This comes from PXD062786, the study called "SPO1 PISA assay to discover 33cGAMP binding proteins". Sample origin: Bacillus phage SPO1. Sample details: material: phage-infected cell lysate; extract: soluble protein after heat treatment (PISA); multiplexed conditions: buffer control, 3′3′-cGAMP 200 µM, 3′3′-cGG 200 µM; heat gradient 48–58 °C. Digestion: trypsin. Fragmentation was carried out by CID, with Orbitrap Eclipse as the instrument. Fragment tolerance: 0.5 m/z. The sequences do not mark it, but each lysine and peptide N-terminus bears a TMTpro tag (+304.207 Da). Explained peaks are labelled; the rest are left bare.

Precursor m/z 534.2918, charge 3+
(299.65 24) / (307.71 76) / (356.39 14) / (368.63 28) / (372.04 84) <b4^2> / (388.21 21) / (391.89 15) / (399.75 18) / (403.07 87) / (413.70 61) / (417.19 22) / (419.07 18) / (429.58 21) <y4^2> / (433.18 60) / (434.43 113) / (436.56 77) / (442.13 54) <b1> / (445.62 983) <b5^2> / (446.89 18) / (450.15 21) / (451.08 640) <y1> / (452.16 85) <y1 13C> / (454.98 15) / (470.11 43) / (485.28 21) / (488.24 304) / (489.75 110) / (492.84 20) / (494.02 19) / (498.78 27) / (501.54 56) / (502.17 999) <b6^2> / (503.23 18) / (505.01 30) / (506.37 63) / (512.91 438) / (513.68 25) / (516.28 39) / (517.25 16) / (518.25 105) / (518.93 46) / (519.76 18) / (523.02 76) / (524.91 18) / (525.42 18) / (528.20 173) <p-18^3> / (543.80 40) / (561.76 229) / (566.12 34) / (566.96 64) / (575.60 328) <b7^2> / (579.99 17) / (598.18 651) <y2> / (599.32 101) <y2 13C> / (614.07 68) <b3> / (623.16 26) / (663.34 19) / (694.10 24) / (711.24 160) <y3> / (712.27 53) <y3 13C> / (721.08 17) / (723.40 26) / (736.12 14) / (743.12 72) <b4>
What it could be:
#1 HGDEM[+15.9949]LFK (firm)
Calculated monoisotopic mass: 1599.8576 Da
Explained intensity: 62%
Backbone bonds with an ion: 6 of 7
Precursor neutral mass: 1599.854 Da